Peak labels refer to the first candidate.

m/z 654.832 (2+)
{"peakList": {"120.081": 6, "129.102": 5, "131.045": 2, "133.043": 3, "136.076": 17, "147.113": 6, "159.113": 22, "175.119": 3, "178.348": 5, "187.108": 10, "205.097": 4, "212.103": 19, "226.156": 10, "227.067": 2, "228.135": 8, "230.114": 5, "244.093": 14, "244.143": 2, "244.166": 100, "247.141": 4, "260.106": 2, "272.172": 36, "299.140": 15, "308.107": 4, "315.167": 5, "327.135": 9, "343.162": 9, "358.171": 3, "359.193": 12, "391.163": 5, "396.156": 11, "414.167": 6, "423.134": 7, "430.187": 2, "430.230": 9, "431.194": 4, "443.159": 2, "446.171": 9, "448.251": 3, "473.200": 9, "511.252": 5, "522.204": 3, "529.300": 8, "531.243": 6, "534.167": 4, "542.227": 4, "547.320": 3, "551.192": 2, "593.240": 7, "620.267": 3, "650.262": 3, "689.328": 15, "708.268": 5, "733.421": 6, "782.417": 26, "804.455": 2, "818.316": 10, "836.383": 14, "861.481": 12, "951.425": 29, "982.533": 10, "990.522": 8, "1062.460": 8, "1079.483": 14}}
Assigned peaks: 136.076 Imm-Y; 175.119 y1+; 272.172 y2+; 299.140 a2+; 327.135 b2+; 343.162 int LND; 396.156 b3-H2O+; 414.167 b3+; 448.251 y8++; 511.252 int PALND; 782.417 y7+; 982.533 y9+
Possible sequences:
  YYSLPALNDPR: 0.99
Share of listed intensity explained: 24%; Backbone bonds with an ion: 5 of 10; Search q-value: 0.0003
Probable second peptide in the scan: FGLEGASVVVSSR (2+, m/z 654.35): 205.097 b2+; 547.320 y5+; 733.421 y7+; 804.455 y8+; 861.481 y9+; 990.522 y10+

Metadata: Taxonomy: Arabidopsis thaliana. Sample conditions: material: whole seedlings; time: 11 days old. Digestion was done with trypsin. The mass spectrometer used was Orbitrap Fusion Lumos, with HCD as the fragmentation method.